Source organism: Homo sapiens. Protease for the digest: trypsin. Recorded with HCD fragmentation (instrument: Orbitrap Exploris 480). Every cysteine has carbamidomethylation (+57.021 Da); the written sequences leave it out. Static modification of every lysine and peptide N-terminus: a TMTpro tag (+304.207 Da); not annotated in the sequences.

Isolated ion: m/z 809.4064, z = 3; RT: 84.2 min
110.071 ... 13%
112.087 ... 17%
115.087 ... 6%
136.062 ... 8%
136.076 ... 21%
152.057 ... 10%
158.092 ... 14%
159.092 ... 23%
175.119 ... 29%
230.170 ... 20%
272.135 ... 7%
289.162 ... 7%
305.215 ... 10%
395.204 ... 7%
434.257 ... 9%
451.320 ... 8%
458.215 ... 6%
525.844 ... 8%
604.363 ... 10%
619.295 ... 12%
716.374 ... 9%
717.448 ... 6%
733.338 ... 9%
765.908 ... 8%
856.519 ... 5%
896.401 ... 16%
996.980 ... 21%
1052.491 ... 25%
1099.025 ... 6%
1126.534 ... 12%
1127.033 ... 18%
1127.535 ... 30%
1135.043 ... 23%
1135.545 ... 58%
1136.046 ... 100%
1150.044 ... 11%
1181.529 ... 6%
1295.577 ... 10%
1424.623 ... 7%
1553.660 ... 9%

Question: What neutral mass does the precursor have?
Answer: Result 2425.197 Da; calc: (m/z − 1.00728) × 3.

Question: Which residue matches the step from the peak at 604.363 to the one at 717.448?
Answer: Gap 113.085: leucine or isoleucine (L/I), residue mass 113.084.

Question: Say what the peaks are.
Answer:
175.119	y1 +R
289.162	y3 +GG
619.295	y6 +GSW
733.338	y7 +N
896.401	y8 +Y
1052.491	y10 +GV
1181.529	y11 +E
1295.577	y12 +N
1424.623	y13 +E
1553.660	y14 +E
996.980	y18++
434.257	b1 +E
604.363	b3 +LG
717.448	b4 +L
716.374	b10++
765.908	b11++ +V
158.092	y1-NH3
272.135	y3-NH3
458.215	y4-NH3
856.519	b5-NH3
112.087	imm R-NH3
136.076	imm Y
159.092	imm W
305.215	cleaved tag

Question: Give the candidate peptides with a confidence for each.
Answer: ELGLREENEGVYNGSWGGR, very strong

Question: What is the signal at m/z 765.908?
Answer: The identity of the m/z 765.908 peak is b11++: the first 11 residues (ELGLREENEGV), charge 2+.

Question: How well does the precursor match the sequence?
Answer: Using the theoretical m/z of 809.4055, one obtains an error of +1.1 ppm.

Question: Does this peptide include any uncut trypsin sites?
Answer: Missed sites: 1, after R5.

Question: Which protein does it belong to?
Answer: Alpha-aminoadipic semialdehyde dehydrogenase (ALDH7A1, P49419), residues 44 to 62.